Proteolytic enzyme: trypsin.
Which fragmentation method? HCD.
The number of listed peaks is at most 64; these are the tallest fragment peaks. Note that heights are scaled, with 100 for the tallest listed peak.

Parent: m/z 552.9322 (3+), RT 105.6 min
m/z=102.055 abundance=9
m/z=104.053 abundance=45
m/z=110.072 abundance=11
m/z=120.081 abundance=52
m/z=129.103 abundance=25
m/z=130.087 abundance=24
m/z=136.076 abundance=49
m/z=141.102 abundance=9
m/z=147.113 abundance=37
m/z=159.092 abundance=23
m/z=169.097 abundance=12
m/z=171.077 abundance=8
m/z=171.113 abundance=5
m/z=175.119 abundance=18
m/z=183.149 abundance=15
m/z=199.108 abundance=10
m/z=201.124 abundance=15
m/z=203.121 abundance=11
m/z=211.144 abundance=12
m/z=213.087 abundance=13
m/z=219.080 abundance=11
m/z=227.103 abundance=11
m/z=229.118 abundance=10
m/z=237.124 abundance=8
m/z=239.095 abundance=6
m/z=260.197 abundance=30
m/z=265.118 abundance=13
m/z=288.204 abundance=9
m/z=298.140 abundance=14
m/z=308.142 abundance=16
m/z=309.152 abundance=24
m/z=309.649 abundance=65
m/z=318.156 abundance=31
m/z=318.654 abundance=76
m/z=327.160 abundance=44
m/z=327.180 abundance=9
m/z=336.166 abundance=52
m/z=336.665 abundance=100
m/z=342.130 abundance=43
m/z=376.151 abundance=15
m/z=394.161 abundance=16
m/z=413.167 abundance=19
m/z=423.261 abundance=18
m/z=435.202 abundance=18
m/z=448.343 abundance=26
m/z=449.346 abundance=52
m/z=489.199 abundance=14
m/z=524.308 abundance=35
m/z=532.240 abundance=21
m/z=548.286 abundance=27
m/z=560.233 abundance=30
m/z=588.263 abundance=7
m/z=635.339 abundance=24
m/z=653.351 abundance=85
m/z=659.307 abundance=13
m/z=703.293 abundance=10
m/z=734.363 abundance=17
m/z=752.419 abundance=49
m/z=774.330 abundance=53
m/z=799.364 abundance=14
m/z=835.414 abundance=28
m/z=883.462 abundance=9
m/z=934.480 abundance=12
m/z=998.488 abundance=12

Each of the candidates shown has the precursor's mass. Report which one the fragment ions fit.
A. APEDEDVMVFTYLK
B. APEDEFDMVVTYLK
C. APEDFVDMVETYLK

Answer: C

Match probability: 99%
Ions assigned: y1 147.11 | y2 260.20 | y3 423.26 | y4 524.31 | y5 653.35 | y5^2 327.18 | y6 752.42 | y7 883.46 | y8 998.49 | b2 169.10 | b3 298.14 | b4 413.17 | b5 560.23 | b6 659.31 | b7 774.33 | y1-18 129.10 | y1-17 130.09 | y5-18 635.34 | a2 141.10 | a5 532.24 | internal-PED 342.13 | internal-ETY-18 376.15 | internal-ETY 394.16 | internal-PEDF 489.20 | internal-PEDFV 588.26 | internal-PEDFVD 703.29 | Imm-E 102.06 | Imm-M 104.05 | Imm-F 120.08 | Imm-Y 136.08